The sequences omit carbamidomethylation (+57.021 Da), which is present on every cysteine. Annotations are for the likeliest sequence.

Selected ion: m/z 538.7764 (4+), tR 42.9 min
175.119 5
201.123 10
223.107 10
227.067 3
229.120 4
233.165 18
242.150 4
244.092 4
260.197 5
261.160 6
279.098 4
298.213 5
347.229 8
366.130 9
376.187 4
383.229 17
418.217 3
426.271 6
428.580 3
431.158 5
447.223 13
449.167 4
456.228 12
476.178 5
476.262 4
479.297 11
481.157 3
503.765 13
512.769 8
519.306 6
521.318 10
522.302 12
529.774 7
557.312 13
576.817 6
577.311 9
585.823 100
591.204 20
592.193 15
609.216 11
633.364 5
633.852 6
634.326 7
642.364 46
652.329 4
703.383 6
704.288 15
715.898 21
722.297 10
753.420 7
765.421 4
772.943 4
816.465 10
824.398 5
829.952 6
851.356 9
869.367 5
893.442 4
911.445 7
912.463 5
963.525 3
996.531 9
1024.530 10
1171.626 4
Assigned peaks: 585.82 (y11++), 642.36 (y12++), 715.90 (y13++), 591.20 (b5-H2O+), 233.17 (LF-CO internal), 592.19 (b5-NH3+), 704.29 (b6-H2O+), 557.31 (y10++), 609.22 (b5+), 201.12 (y4-NH3++), 722.30 (b6+), 577.31 (y11-NH3++), 366.13 (DSY internal), 851.36 (b7-H2O+), 347.23 (y3+), 753.42 (y7+), 261.16 (LF internal), 576.82 (y11-H2O++), 633.85 (y12-NH3++), 829.95 (y15++), 260.20 (y2+), 633.36 (y12-H2O++), 869.37 (b7+), 476.18 (b4-H2O+), 244.09 (b2+), 279.10 (YD internal), 229.12 (DL internal), 376.19 (DLF internal), 481.16 (DSYD internal), 418.22 (GGFR internal), 227.07 (b2-NH3+), 428.58 (y12+++)
Interpretation: QDSYDLFLGGFRPHTASIK, near certain
Mods: none
Formula: C98H146N26O29
Monoisotopic mass: 2151.0749 Da
Cleavages seen: 10 of 18
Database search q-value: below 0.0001
Taxon: Saccharomyces cerevisiae
Precursor neutral mass: 2151.076 Da

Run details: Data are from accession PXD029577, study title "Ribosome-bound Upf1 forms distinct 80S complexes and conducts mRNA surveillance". Sample origin: Saccharomyces cerevisiae. Digestion of the proteins employed trypsin.